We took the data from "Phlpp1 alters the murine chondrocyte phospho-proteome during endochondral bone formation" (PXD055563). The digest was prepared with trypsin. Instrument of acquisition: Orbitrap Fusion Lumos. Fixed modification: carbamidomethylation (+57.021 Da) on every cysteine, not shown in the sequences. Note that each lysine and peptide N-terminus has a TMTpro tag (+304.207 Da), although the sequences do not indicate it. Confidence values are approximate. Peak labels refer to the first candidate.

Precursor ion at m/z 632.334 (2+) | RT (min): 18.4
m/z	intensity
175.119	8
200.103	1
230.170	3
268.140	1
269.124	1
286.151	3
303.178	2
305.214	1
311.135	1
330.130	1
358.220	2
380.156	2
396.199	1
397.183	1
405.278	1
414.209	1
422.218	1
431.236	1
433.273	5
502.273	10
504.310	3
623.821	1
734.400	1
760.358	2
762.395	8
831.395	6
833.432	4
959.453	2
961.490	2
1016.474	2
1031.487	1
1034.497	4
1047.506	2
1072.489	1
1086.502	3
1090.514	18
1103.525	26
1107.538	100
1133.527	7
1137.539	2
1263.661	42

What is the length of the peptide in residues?
The peptide is 8 residues long.

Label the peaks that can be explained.
y1 +R 175.119 | y2 +Q 303.178 | y3 +Q 431.236 | y4 +A 502.273 | y6 +EE 760.358 | y7 +A 831.395 | b1 +Q 433.273 | b2 +A 504.310 | b4 +EE 762.395 | b5 +A 833.432 | b6 +Q 961.490 | y2-17 286.151 | y3-17 414.209 | a1 405.278 | a4 734.400 | p-17^2 623.821 | p 1263.661 | whole tag 305.214

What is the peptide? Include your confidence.
QAEEAQQR, 0.99

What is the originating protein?
Laminin subunit beta-2 (Lamb2, Q61292), residues 1484 to 1491.

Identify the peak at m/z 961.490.
The peak at m/z 961.490 belongs to b6, i.e. the first 6 residues (QAEEAQ), charge 1+.

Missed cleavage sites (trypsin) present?
No missed sites.

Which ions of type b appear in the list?
b1, b2, b4, b5 and b6.